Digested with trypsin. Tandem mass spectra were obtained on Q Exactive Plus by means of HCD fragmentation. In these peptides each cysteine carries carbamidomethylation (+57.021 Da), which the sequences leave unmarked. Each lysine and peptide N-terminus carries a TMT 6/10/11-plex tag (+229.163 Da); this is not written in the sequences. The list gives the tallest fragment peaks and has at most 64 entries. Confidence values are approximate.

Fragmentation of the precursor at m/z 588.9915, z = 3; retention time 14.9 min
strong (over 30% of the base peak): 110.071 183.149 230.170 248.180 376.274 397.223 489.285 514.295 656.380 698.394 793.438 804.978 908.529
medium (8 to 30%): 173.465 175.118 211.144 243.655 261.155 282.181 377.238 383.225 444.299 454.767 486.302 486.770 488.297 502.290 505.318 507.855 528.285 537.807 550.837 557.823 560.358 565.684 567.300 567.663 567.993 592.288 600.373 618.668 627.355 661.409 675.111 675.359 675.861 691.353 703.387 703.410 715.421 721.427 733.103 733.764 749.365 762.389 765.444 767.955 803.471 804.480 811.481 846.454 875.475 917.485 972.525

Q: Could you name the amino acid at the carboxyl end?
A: Arginine, R.

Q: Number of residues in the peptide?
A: 14 residues long.

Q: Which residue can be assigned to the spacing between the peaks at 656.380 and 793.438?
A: The match is histidine (H): gap 137.058, residue mass 137.059.

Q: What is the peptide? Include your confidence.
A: ITPDHPLAVQAAM[Oxidation]R - firm, 99%

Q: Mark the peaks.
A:
- b4, 656.380
- immonium H, 110.071
- cleaved tag, 230.170
- b5, 793.438
- y7-CH4SO, 698.394
- y9-CH4SO, 908.529
- b5++, 397.223
- y7, 762.389
- y1, 175.118
- y6-CH4SO, 627.355
- y8-CH4SO, 811.481
- y9, 972.525
- b8++, 537.807
- y5-CH4SO, 528.285
- b7++, 502.290
- y8, 875.475
- b2, 444.299
- y9-CH4SO++, 454.767
- a5, 765.444
- y5, 592.288
- y6, 691.353
- y9++, 486.770
- int. PLA, 282.181

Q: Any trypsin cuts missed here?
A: Zero missed sites.

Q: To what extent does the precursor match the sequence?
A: Theoretical m/z 588.9925; mass error -1.6 ppm.

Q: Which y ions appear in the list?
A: y1, y5, y6, y7, y8 and y9.